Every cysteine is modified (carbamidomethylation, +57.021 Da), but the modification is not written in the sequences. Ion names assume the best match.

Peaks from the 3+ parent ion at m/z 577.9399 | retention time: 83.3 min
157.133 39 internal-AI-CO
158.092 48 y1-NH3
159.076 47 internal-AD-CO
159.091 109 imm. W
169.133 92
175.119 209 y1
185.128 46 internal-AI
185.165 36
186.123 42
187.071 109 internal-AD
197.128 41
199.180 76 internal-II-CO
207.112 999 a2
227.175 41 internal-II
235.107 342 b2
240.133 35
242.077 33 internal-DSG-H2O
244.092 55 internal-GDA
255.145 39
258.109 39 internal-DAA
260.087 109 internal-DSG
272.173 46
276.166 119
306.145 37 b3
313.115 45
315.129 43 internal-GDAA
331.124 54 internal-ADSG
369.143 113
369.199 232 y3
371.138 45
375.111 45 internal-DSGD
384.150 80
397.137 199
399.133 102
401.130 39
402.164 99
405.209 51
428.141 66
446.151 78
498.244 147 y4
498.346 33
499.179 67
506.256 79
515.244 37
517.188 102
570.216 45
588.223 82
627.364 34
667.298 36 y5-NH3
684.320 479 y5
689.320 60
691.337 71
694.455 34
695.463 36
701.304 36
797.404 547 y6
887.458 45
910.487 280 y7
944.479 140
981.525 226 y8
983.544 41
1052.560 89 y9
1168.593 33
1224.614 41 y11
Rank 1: AYADSGDAAIIWEGHR
Confidence: 0.99
Alternatives: nothing close
Modifications: none | Calculated mass: 1730.8012 Da | Share of listed intensity explained: 66% | Cleavages seen: 11 of 15 | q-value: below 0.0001 | Source protein: Cyclase, putative (SPO0835, Q5LV67) | Order taken from the database: A1-Y2, D4-S5, G6-D7, G14-H15

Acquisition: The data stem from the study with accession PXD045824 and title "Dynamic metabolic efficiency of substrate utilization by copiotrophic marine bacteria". The study's record names Alteromonas macleodii and Ruegeria pomeroyi DSS-3. Proteins were digested with trypsin. The instrument was Orbitrap Fusion.